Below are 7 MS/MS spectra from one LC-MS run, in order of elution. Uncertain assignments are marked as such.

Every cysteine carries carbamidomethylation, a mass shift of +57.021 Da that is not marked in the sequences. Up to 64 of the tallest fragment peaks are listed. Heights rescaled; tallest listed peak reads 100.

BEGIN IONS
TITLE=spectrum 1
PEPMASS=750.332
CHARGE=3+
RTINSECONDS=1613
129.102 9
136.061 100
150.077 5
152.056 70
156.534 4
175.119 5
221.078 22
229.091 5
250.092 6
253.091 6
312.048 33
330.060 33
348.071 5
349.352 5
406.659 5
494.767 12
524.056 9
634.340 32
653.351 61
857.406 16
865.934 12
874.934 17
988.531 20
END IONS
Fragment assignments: 175.119 -> y1 +R, 634.340 -> y5, 988.531 -> y8 +PEK, 494.767 -> y8(2+), 229.091 -> b4, 874.934 -> y16-98(2+)
Best match: GGGGSSSSSSELST[Phospho]PEKPPHQR, 0.20; alternatively GGGGSSSS[Phospho]SSELSTPEKPPHQR, 0.10; alternatively GGGGSSSSSSELS[Phospho]TPEKPPHQR, 0.05; alternatively GGGGSSSSSS[Phospho]ELSTPEKPPHQR, 0.05
The fragments leave the site open.
Precursor neutral mass: 2247.974 Da

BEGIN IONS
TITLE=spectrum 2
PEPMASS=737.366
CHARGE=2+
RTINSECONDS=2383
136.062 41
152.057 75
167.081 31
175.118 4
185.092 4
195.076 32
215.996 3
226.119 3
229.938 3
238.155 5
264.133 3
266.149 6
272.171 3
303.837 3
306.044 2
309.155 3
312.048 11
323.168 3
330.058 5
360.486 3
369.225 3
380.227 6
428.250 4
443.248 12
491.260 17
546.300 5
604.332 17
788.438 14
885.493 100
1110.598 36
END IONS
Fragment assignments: 175.118 -> y1 +R, 272.171 -> y2 +P, 369.225 -> y3 +P, 788.438 -> y7, 885.493 -> y8 +P, 443.248 -> y8(2+), 1110.598 -> y10 +PQ, 604.332 -> y11(2+) +P, 266.149 -> b3-98, 491.260 -> b5-98, 226.119 -> internal-PQ, 323.168 -> internal-PPQ
Best match: VS[Phospho]PPQPPPPQPPR, 0.99
Modified residues: phosphorylation on S2; Chemical formula: C64H101N18O20P; Species: Homo sapiens; Precursor neutral mass: 1472.717 Da

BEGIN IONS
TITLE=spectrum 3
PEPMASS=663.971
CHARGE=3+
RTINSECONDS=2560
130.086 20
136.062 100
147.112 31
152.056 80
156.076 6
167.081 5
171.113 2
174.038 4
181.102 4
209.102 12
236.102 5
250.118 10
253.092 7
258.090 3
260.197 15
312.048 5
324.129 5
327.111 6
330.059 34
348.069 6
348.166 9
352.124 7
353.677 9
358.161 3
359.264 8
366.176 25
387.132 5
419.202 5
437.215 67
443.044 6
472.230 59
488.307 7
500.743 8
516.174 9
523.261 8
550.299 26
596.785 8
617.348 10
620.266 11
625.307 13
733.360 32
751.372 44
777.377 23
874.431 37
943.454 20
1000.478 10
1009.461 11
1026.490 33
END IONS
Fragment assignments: 147.112 -> y1 +K, 260.197 -> y2 +I, 359.264 -> y3 +V, 488.307 -> y4 +E, 617.348 -> y5 +E, 777.377 -> y6 +C, 874.431 -> y7 +P, 620.266 -> y10(2+) +PTS[Phospho], 366.176 -> b3 +LDH, 437.215 -> b4 +A, 550.299 -> b5 +L, 751.372 -> b7 +NS, 130.086 -> y1-17, 943.454 -> y8-98, 472.230 -> y8-98(2+), 348.166 -> b3-18, 419.202 -> b4-18, 733.360 -> b7-18, 209.102 -> internal-HA, 253.092 -> internal-DH, 258.090 -> internal-PC, 324.129 -> internal-DHA, 358.161 -> internal-EEV, 387.132 -> internal-PCE, 516.174 -> internal-PCEE
Best match: LDHALNSPTS[Phospho]PCEEVIK, 0.98
Modified residues: phosphorylation on S10; Chemical formula: C81H133N22O32PS; Species: Homo sapiens; Precursor neutral mass: 1988.891 Da

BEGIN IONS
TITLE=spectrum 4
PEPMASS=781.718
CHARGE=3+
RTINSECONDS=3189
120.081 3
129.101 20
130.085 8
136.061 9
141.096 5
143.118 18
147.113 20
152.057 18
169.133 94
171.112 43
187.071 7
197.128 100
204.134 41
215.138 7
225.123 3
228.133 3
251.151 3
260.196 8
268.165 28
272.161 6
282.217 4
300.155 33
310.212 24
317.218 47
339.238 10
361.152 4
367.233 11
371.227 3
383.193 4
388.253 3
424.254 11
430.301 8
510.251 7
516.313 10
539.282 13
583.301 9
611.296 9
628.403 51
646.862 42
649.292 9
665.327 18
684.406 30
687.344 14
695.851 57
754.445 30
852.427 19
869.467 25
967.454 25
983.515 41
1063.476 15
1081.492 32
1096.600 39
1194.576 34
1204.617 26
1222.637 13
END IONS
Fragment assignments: 147.113 -> y1 +K, 260.196 -> y2 +I, 388.253 -> y3 +Q, 516.313 -> y5 +GA, 684.406 -> y7 +PA, 171.112 -> b2 +LG, 300.155 -> b3 +E, 129.101 -> y1-18, 130.085 -> y1-17, 371.227 -> y3-17, 1222.637 -> y13-98, 143.118 -> a2, 272.161 -> a3
Best match: LGELTMQLHPVADS[Phospho]SPAGAQIK, 0.50; alternatively LGELTMQLHPVADSS[Phospho]PAGAQIK, 0.40
The fragments leave the site open.
Species: Homo sapiens; Precursor neutral mass: 2342.132 Da

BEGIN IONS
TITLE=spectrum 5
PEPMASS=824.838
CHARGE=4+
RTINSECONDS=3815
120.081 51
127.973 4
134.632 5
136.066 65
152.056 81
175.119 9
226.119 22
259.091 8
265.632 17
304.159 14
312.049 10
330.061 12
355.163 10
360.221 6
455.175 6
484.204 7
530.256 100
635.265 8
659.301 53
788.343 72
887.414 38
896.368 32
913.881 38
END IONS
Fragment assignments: 175.119 -> y1 +R, 304.159 -> y2 +E, 530.256 -> y4 +PE, 265.632 -> y4(2+), 659.301 -> y5 +E, 788.343 -> y6 +E, 887.414 -> y7 +V, 635.265 -> b5, 896.368 -> b8 +FGG, 913.881 -> y15-98(2+), 226.119 -> internal-PQ, 259.091 -> internal-EE, 355.163 -> internal-EPQ, 484.204 -> internal-EPQE, 120.081 -> imm(F)
Best match: YQDEVFGGFVTEPQEES[Phospho]EEEVEEPEER, 0.85
Modified residues: phosphorylation on S17; Chemical formula: C138H199N32O60P; Species: Homo sapiens; Precursor neutral mass: 3295.323 Da

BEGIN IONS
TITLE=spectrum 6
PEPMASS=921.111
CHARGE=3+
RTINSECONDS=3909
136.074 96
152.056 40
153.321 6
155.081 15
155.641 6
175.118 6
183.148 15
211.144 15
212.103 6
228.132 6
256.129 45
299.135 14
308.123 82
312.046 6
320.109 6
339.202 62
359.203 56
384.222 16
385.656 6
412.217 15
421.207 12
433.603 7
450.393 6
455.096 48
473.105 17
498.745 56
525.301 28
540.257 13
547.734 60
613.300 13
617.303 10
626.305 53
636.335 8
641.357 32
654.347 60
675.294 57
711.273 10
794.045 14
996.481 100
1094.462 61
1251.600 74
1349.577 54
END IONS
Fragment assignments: 175.118 -> y1 +R, 359.203 -> y3 +PS, 711.273 -> y6 +GQS[Phospho], 1094.462 -> y10, 547.734 -> y10(2+), 1349.577 -> y13 +PGT, 675.294 -> y13(2+), 308.123 -> b3 +SGY, 421.207 -> b4 +I, 613.300 -> y6-98, 996.481 -> y10-98, 498.745 -> y10-98(2+), 1251.600 -> y13-98, 626.305 -> y13-98(2+), 155.081 -> internal-PG, 183.148 -> internal-IP-28, 211.144 -> internal-IP, 228.132 -> internal-NI, 256.129 -> internal-PGT, 299.135 -> internal-PSN, 339.202 -> internal-PLQ, 412.217 -> internal-IPSN, 525.301 -> internal-PSNIL, 654.347 -> internal-PSNILE, 136.074 -> imm(Y)
Best match: SGYIPSNILEPLQPGTPGTQGQS[Phospho]PSR, 0.90
Modified residues: phosphorylation on S23; Chemical formula: C116H186N33O43P; Species: Homo sapiens; Precursor neutral mass: 2760.311 Da

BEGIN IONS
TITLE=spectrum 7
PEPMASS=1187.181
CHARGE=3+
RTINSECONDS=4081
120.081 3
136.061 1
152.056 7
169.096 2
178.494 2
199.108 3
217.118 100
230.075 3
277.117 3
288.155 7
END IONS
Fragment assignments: 217.118 -> y2 +PT, 288.155 -> y3 +A, 199.108 -> y2-18, 169.096 -> internal-AP, 277.117 -> internal-FE, 120.081 -> imm(F)
Best match: HSQEQGSGGQASAASNPPSFFTT[Phospho]PTSDGAFELAPT, 0.15; alternatively HSQEQGSGGQASAASNPPSFFTTPTS[Phospho]DGAFELAPT, 0.05; alternatively HSQEQGSGGQASAASNPPS[Phospho]FFTTPTSDGAFELAPT, 0.05; alternatively HSQEQGSGGQASAAS[Phospho]NPPSFFTTPTSDGAFELAPT, 0.05
The fragments leave the site open.
Precursor neutral mass: 3558.521 Da

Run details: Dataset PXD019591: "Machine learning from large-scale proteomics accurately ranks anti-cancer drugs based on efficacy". Species sampled: Homo sapiens. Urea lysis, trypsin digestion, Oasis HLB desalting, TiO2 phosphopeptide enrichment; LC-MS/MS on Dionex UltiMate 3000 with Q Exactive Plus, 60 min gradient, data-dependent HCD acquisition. Experimental condition: material: cancer cell line. Digestion enzyme: trypsin. Source instrument: Q Exactive Plus.